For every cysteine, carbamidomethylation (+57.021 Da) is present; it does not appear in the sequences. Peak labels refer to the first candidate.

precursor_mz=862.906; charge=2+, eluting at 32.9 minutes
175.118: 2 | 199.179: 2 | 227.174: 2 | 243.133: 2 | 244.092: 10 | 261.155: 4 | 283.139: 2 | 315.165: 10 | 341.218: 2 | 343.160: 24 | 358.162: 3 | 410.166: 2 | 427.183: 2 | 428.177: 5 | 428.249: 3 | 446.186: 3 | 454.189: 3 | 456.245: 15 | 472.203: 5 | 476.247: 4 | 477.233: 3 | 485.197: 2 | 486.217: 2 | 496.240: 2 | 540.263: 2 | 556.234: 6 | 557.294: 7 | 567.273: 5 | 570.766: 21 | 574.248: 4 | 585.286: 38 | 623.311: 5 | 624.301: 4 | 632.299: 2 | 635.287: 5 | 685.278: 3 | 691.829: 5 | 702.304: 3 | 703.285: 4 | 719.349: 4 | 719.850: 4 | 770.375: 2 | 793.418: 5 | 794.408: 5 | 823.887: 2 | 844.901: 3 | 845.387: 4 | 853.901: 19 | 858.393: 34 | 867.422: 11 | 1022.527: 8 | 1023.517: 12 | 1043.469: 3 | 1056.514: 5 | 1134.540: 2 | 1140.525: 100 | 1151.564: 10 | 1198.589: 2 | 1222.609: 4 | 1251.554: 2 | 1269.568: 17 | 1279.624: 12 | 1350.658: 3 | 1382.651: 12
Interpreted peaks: 175.118 [y1] | 243.133 [int LE] | 244.092 [b3] | 283.139 [int PGQ] | 315.165 [a4] | 341.218 [int AGVL] | 343.160 [b4] | 428.249 [a5] | 456.245 [b5] | 472.203 [int ENDI] | 557.294 [a6] | 567.273 [b6-H2O] | 570.766 [y10²⁺] | 585.286 [b6] | 632.299 [y5] | 635.287 [y11²⁺] | 691.829 [y12²⁺] | 853.901 [parent-H2O²⁺] | 858.393 [y7] | 867.422 [b9] | 1043.469 [y9] | 1140.525 [y10] | 1251.554 [y11-H2O] | 1269.568 [y11] | 1382.651 [y12]
Assignment: DAGVLEPGQPENDIDR (0.99)
Mods: none
Elemental formula: C71H113N21O29
Monoisotopic mass: 1723.8013 Da
Bonds covered: 8 of 15
Measured neutral mass: 1723.797 Da

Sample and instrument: Sample details: run type: standard. Fragmentation by HCD. Sample: chemically synthesised peptides.